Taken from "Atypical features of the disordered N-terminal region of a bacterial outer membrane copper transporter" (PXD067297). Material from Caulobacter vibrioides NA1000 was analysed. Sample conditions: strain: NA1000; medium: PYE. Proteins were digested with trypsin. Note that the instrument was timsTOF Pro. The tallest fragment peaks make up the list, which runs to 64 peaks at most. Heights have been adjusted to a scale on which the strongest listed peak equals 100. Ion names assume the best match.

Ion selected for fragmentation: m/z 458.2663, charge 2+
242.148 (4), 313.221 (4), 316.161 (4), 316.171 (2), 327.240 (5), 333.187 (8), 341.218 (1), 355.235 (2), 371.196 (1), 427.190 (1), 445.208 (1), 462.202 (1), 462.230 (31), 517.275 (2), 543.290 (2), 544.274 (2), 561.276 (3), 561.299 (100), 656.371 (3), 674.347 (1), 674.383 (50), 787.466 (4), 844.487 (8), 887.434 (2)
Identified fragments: 333.187: y3 +TGR, 462.230: y4 +E, 561.299: y5 +V, 674.383: y6 +I, 787.466: y7 +L, 844.487: y8 +G, 242.148: b3 +AGL, 355.235: b4 +I, 316.161: y3-NH3, 445.208: y4-NH3, 543.290: y5-H2O, 544.274: y5-NH3, 656.371: y6-H2O, 327.240: a4
Peptide: AGLIVETGR
Est. probability: 99%
Error: -0.5 ppm
Share of listed intensity explained: 93%
Bond coverage: 6 of 8
Organism: Caulobacter vibrioides
Observed mass: 914.518 Da
Order not fixed by the main ion series: T7-R9